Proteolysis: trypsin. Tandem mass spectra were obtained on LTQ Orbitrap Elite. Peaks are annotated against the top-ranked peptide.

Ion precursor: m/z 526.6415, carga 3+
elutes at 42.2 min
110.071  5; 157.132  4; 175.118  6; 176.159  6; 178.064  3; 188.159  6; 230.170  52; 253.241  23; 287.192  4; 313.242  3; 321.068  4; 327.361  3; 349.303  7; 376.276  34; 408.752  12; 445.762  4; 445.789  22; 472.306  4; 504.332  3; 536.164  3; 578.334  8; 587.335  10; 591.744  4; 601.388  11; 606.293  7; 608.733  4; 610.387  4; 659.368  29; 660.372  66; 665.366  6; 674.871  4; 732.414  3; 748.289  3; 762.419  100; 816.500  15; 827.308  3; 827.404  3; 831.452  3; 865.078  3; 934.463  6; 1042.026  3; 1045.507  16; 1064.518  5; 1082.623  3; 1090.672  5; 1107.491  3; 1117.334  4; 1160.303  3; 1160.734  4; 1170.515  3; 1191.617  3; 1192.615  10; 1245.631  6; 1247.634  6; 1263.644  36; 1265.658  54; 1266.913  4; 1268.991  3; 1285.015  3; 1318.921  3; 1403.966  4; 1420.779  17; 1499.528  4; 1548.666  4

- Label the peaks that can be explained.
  {"376.276": "y1 +K[TMT6plex]", "578.334": "y3 +SD", "665.366": "y4 +S", "762.419": "y5 +P", "934.463": "y7 +GD", "287.192": "b1 +[TMT6plex]-G", "816.500": "b4 +K[TMT6plex]GD", "408.752": "b4(2+)", "230.170": "intact tag"}

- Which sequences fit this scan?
  [TMT6plex]-GK[TMT6plex]GDPSSDK[TMT6plex]
Certainty: 99%

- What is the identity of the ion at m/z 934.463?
  m/z 934.463 is assigned as y7, that is, the last 7 residues (GDPSSDK), charge 1+.

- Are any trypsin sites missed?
  It contains 1, located after K2.

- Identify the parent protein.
  Uncharacterized protein (MGAL_10B067069, A0A8B6CPT7), residues 5 to 13.